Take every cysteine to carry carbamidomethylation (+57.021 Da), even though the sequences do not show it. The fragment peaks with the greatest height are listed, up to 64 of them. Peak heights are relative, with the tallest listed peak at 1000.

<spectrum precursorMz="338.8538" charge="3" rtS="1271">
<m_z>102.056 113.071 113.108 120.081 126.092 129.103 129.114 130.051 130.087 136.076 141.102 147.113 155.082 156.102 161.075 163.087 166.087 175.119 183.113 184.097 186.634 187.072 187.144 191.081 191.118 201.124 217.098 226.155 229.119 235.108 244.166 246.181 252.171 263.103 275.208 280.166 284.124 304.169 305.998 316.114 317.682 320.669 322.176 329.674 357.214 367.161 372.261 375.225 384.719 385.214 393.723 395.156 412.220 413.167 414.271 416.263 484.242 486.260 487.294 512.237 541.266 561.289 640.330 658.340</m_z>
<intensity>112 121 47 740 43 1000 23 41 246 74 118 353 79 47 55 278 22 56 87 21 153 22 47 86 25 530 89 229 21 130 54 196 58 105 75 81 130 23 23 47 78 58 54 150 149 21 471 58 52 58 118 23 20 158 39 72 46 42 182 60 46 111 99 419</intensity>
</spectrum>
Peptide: DLKPGEEVK
P(correct): 0.99
Mods: none
Theoretical neutral mass: 1013.5393 Da
Mass error: +0.2 ppm
Explained intensity: 50%
Bond coverage: 6 of 8
Species: Clostridioides difficile
Measured neutral mass: 1013.540 Da
Fragment ions:
* 102.056 = imm E
* 129.103 = y1-H2O
* 130.087 = y1-NH3
* 147.113 = y1
* 201.124 = a2
* 229.119 = b2
* 246.181 = y2
* 284.124 = int PGE
* 316.114 = int GEE
* 320.669 = b6++
* 329.674 = y6++
* 357.214 = b3
* 375.225 = y3
* 384.719 = y7-H2O++
* 393.723 = y7++
* 412.220 = int KPGE
* 413.167 = int PGEE
* 486.260 = y4-H2O
* 512.237 = int PGEEV
* 561.289 = y5
* 640.330 = b6
* 658.340 = y6

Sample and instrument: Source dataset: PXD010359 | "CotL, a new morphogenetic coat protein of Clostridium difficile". The sample was sourced from Clostridioides difficile 630. Recorded for this sample: strain: 630; material: spores; extract: total spore proteins, urea 8 M. The digesting enzyme was trypsin. Instrument and fragmentation method: Q Exactive HF, HCD.